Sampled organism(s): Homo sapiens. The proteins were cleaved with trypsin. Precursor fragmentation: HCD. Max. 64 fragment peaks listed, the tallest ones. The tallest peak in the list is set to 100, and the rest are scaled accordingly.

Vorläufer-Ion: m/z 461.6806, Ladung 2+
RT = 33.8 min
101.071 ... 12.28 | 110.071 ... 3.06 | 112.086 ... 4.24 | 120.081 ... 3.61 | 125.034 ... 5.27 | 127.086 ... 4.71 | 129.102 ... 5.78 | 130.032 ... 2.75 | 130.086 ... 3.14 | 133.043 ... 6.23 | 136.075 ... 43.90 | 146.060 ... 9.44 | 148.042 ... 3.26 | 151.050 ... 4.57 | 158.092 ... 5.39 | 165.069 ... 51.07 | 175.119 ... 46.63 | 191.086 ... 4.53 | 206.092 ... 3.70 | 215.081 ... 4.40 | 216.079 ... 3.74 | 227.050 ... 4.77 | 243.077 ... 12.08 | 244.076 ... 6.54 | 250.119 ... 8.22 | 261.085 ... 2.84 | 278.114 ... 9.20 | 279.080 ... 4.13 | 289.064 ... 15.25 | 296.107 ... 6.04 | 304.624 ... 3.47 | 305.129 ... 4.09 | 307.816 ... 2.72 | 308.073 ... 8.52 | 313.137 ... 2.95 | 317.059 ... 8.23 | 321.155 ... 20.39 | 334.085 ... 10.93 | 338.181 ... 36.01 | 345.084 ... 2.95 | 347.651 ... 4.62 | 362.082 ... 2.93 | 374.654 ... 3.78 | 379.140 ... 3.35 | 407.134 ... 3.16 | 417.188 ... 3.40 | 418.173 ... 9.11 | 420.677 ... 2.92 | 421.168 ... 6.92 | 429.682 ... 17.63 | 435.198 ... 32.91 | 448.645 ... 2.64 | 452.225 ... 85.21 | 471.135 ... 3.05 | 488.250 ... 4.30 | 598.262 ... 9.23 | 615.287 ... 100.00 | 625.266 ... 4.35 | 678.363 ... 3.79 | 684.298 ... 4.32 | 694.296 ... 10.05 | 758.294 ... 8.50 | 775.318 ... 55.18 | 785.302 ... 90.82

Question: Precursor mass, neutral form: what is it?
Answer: 921.347 Da, obtained as 2 × (m/z − 1.00728).

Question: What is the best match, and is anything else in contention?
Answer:
  M(ox)C(cam)YNYR | 99%

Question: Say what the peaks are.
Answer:
* 615.287 = y4+
* 452.225 = y3+
* 775.318 = y5+
* 175.119 = y1+
* 136.075 = imm(Y)
* 338.181 = y2+
* 435.198 = y3-NH3+
* 321.155 = y2-NH3+
* 429.682 = parent-CH4SO++
* 598.262 = y4-NH3+
* 278.114 = internal YN
* 308.073 = b2+
* 758.294 = y5-NH3+
* 250.119 = internal YN-CO
* 244.076 = b2-CH4SO+
* 133.043 = imm(C(cam))
* 158.092 = y1-NH3+
* 112.086 = imm(R-NH3)
* 471.135 = b3+

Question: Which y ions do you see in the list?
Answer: y1, y2, y3, y4 and y5.

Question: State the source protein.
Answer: Mucin-5B (MUC5B, Q9HC84), residues 1587 to 1592.